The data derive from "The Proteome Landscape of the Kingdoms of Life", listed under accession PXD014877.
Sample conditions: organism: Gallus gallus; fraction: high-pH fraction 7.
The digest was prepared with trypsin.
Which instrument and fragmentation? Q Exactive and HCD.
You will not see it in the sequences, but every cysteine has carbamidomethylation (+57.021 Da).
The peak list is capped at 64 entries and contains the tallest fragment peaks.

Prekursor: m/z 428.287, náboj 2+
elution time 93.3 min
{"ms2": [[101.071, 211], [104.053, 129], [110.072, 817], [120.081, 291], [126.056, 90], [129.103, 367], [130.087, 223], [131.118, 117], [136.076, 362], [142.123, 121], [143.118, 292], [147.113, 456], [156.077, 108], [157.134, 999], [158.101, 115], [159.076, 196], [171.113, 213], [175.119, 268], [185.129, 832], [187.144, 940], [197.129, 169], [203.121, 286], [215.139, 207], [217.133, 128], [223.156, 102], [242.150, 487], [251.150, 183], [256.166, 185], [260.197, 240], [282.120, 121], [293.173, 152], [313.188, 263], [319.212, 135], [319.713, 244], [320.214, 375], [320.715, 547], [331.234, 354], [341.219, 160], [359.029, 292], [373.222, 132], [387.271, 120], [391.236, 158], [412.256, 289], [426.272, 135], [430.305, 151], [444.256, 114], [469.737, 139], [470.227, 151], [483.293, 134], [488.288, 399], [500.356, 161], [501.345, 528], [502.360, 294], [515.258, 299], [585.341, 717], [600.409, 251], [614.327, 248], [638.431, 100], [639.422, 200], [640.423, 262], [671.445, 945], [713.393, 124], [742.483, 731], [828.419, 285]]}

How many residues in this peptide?
It has 9 residues.

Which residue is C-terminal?
The residue is lysine (K).

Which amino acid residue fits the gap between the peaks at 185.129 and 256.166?
The gap is 71.037, which matches alanine (A), residue mass 71.037.

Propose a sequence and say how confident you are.
1) IAAVAVALK [99%]

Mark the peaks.
157.134 (a2) | 671.445 (y7) | 185.129 (b2) | 742.483 (y8) | 501.345 (y5) | 242.150 (internal-AAV) | 147.113 (y1) | 129.103 (y1-H2O) | 331.234 (y3) | 313.188 (internal-AAVA) | 600.409 (y6) | 260.197 (y2) | 130.087 (y1-NH3) | 256.166 (b3) | 341.219 (internal-AVAV) | 430.305 (y4) | 426.272 (b5)

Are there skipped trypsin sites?
There are none.

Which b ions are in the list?
b2, b3 and b5.

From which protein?
Serine hydroxymethyltransferase, mitochondrial (SHMT2, P34897, Homo sapiens), residues 332 to 340; number of other genes with the same peptide: 6.